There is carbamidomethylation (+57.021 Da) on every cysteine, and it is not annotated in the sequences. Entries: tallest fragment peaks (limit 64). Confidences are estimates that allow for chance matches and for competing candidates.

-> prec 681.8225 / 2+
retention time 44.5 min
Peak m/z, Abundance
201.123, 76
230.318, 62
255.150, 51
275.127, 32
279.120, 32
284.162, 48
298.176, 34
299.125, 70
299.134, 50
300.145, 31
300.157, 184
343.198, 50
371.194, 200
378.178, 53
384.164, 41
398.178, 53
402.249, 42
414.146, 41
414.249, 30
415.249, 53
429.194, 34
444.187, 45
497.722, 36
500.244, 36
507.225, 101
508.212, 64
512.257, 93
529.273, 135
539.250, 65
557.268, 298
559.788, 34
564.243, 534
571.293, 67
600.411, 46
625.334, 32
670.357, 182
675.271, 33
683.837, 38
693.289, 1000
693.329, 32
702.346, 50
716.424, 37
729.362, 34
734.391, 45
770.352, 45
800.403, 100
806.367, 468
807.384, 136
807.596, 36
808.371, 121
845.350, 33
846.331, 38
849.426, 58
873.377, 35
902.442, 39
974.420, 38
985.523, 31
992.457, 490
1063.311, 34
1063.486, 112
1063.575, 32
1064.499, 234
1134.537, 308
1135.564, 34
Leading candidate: DLAAWIEGECAK (confident)
PTMs: only the fixed ones | Elemental formula: C59H91N15O20S | Monoisotopic mass: 1361.6286 Da | Explained intensity: 61% | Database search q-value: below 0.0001 | Protein match: Succinyl-diaminopimelate desuccinylase (dapE, B8GYE7) | Position in protein: 271-282 | Observed mass: 1361.630 Da | Order not shown by the fragments: D1-L2, C10-K12
Identified fragments: 201.12 -> a2 | 300.16 -> b3 | 343.20 -> a4 | 371.19 -> b4 | 378.18 -> y3 | 507.23 -> y4 | 557.27 -> b5 | 564.24 -> y5 | 670.36 -> b6 | 675.27 -> y6-H2O | 693.29 -> y6 | 806.37 -> y7 | 992.46 -> y8 | 1063.49 -> y9 | 1134.54 -> y10

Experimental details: This sample is of Caulobacter vibrioides NA1000 origin. Recorded for this sample: strain: NA1000; medium: PYE. The protease used was trypsin. The spectra were recorded on timsTOF Pro.